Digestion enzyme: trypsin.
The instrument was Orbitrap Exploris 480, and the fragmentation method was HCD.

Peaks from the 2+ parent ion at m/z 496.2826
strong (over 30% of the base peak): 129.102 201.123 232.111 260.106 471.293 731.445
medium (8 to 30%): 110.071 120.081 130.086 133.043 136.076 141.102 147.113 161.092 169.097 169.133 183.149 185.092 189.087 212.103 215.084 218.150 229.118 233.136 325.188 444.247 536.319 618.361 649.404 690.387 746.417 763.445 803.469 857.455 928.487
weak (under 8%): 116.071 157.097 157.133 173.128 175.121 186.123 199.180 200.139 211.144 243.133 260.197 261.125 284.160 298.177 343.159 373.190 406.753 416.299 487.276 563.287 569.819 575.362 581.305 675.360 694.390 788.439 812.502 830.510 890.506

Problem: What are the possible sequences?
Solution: TSLDLMLAK (fairly confident)

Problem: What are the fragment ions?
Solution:
* 129.102 = y1-H2O
* 130.086 = y1-NH3
* 147.113 = y1
* 161.092 = a2
* 189.087 = b2
* 200.139 = y2-H2O
* 201.123 = y2-NH3
* 218.150 = y2
* 284.160 = b3-H2O
* 487.276 = precursor-H2O++
* 575.362 = y5
* 690.387 = y6
* 803.469 = y7
* 890.506 = y8
Another precursor seems to contribute: C[Carbamidomethyl]VIFPNLK, charge 2, m/z 495.78; its peaks: b2 260.106, y2 260.197, b3 373.190, y4 471.293, y5 618.361, y6 731.445, y7 830.510